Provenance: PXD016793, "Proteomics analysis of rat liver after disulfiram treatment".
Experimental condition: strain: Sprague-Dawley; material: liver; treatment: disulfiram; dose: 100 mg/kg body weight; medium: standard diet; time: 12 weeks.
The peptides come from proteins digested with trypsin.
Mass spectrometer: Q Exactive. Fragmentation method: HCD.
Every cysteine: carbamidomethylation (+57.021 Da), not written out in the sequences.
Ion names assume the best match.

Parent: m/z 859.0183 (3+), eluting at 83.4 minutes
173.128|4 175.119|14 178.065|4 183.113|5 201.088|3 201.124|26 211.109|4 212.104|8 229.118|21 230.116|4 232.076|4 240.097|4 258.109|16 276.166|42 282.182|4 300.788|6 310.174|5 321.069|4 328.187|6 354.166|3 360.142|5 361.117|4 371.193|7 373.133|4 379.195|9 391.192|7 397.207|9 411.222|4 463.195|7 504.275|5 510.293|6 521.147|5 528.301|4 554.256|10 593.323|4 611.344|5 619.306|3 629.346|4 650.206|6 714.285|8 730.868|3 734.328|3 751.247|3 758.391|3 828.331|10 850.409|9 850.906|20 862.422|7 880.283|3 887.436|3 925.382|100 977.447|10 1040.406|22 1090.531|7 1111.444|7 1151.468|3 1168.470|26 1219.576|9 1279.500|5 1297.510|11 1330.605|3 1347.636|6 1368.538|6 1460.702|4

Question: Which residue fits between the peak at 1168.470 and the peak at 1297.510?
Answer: The gap comes to 129.040. The residue that fits is glutamate (E), residue mass 129.043.

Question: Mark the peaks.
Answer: y1 +R (175.12) | y2 +T (276.17) | y3 +D (391.19) | y4 +Y (554.26) | y5 +C (714.29) | y6 +N (828.33) | y7 +P (925.38) | y7^2 (463.20) | y8 +D (1040.41) | y9 +A (1111.44) | y10 +G (1168.47) | y11 +E (1297.51) | y12 +A (1368.54) | b2 +EV (229.12) | b3 +V (328.19) | b5 +SL (528.30) | b6 +T (629.35) | b7 +E (758.39) | b8 +E (887.44) | y11-H2O (1279.50) | b2-H2O (211.11) | b3-H2O (310.17) | b4-H2O (397.21) | b5-H2O (510.29) | b6-H2O (611.34) | a2 (201.12) | AE internal (201.09) | PN internal (212.10) | CA internal (232.08) | AEG-H2O internal (240.10) | AEG internal (258.11) | CC internal (321.07) | TEE internal (360.14) | CAE internal (361.12) | EGAD internal (373.13) | ECCA internal (521.15)

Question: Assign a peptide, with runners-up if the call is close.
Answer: EVVSLTEECCAEGADPNCYDTR (0.99)

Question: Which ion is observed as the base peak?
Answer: The peak at m/z 925.382 comes from y7, that is, the last 7 residues (PNCYDTR), charge 1+.

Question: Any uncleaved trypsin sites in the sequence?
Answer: No missed cleavages.

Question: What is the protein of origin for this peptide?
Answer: Vitamin D-binding protein (Gc, P04276), residues 66 to 87.